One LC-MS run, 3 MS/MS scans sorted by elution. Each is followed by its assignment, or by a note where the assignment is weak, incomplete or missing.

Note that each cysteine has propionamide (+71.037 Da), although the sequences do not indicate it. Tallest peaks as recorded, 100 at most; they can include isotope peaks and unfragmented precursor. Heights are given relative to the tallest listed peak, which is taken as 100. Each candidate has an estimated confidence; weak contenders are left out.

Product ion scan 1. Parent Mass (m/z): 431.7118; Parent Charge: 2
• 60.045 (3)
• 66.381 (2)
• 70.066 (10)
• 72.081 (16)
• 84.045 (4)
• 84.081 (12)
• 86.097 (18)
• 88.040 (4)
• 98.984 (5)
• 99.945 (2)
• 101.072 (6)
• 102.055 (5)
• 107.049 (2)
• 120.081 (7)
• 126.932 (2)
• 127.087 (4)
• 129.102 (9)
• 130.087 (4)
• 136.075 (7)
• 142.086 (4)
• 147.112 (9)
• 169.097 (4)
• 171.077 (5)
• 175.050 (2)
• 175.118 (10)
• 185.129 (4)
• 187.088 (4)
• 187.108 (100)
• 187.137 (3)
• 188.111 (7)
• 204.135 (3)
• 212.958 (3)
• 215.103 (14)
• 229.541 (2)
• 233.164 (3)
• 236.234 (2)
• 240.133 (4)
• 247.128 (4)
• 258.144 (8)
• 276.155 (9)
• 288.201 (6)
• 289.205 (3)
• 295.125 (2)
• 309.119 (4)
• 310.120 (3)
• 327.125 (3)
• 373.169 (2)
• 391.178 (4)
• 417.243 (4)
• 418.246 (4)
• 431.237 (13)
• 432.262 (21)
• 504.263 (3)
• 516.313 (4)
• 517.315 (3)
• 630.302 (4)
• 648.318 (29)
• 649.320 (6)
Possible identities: {"DVGSLDEK": "probable, 85%"}
PTMs: none
Theoretical neutral mass: 861.4080 Da
Intensity explained: 61%
Bonds covered: 5 of 7
Precursor neutral mass: 861.409 Da
Residues the ladder does not order: D1-V2, G3-S4
Assigned peaks: 147.11 (y1 +K); 276.16 (y2 +E); 391.18 (y3 +D); 504.26 (y4 +L); 648.32 (y6 +GS); 215.10 (b2 +DV); 129.10 (y1-H2O); 130.09 (y1-NH3); 258.14 (y2-H2O); 373.17 (y3-H2O); 630.30 (y6-H2O); 88.04 (a1); 187.11 (a2); 60.05 (imm. S); 72.08 (imm. V); 84.05 (imm. E-H2O); 84.08 (imm. K-NH3); 86.10 (imm. L/I); 102.06 (imm. E); 188.11 (a2 M+1); 649.32 (y6 M+1)

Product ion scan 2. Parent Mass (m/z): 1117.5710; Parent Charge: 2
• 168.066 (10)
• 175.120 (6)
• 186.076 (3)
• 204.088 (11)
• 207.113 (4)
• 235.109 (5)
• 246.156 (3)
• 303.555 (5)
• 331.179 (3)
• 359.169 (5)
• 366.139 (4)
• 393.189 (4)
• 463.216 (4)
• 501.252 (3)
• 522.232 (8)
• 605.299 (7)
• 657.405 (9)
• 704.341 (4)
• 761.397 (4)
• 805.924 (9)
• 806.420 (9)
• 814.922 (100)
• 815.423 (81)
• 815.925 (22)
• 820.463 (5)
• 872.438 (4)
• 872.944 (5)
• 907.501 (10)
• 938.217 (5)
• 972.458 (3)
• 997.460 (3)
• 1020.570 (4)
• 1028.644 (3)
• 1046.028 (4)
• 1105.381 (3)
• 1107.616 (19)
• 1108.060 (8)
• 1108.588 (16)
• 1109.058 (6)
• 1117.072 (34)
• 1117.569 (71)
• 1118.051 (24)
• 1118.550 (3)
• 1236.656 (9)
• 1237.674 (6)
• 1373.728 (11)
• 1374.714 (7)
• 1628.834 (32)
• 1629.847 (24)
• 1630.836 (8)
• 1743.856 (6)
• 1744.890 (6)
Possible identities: no confident match
Precursor neutral mass: 2233.127 Da

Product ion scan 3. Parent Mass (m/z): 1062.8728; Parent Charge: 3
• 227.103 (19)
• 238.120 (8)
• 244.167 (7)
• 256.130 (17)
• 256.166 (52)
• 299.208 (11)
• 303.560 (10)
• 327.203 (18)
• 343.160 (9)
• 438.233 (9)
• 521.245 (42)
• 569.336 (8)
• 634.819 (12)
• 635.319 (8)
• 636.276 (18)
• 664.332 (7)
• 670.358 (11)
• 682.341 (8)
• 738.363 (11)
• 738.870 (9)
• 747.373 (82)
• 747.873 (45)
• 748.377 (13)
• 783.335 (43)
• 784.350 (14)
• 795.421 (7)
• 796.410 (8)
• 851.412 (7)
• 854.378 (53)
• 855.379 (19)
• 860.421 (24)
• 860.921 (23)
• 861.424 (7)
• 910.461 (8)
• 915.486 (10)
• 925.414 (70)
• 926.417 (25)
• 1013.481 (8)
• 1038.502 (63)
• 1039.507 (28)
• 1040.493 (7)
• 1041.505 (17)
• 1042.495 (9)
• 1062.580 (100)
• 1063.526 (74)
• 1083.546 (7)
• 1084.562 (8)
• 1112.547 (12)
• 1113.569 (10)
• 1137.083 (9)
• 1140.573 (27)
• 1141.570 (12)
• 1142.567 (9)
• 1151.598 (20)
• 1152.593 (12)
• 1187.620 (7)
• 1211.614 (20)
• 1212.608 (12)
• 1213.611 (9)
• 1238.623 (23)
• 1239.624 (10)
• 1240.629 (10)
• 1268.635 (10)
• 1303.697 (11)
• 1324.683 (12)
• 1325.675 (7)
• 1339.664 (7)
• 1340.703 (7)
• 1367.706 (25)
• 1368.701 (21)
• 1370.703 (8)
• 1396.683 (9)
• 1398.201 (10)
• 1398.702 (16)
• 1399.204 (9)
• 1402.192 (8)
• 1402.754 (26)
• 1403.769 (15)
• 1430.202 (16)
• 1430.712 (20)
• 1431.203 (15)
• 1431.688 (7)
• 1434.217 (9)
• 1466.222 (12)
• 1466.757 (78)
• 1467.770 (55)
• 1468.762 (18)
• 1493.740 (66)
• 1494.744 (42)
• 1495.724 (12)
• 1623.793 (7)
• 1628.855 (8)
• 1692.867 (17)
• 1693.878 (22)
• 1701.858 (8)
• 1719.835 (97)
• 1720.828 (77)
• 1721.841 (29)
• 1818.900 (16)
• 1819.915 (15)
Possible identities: unassigned
Precursor neutral mass: 3185.597 Da

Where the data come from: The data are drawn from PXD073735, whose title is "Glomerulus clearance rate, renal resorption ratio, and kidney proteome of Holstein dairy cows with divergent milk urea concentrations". The sample under study is from Bos taurus. The sample: strain: German Holstein; material: kidney cortex and medulla; medium: total mixed ration, 15% crude protein. The peptides result from digestion with trypsin. Measured on Q Exactive HF.